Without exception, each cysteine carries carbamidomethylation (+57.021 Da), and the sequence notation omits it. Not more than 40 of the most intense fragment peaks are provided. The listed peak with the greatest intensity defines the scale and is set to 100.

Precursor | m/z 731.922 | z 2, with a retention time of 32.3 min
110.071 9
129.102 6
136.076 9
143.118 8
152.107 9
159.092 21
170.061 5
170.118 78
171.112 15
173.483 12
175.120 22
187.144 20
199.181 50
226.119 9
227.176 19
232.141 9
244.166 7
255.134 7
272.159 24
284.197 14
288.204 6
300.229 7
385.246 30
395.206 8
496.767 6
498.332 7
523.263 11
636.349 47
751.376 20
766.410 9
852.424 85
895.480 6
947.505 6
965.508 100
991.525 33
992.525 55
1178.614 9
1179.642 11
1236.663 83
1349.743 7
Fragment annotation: 965.508 y8+, 852.424 y7+, 1236.663 y10+, 199.181 a2+, 636.349 y5+, 385.246 internal LGK[hydroxyisobutyryl], 272.159 internal GK[hydroxyisobutyryl], 175.120 y1+, 751.376 y6+, 227.176 b2+, 171.112 internal LG, 284.197 b3+, 1179.642 y9+, 523.263 y4+, 136.076 Imm-Y, 232.141 y2+, 395.206 y3+, 143.118 internal LG-CO, 498.332 b4+, 244.166 internal GK[hydroxyisobutyryl]-CO, 1349.743 y11+, 947.505 y8-H2O+
Candidate peptides: {"ILGK[hydroxyisobutyryl]LTDIQYGR": "probable"}
Chemical formula: C66H111N17O20
Calculated mass: 1461.8191 Da
Share of listed intensity explained: 66%
Protein's organism: Mus musculus
Residues whose order the peaks leave open: none

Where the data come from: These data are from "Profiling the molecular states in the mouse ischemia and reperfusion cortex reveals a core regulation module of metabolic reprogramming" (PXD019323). Organism(s): Mus musculus. The proteins had been digested by trypsin. Spectra were recorded on Q Exactive Plus using HCD fragmentation.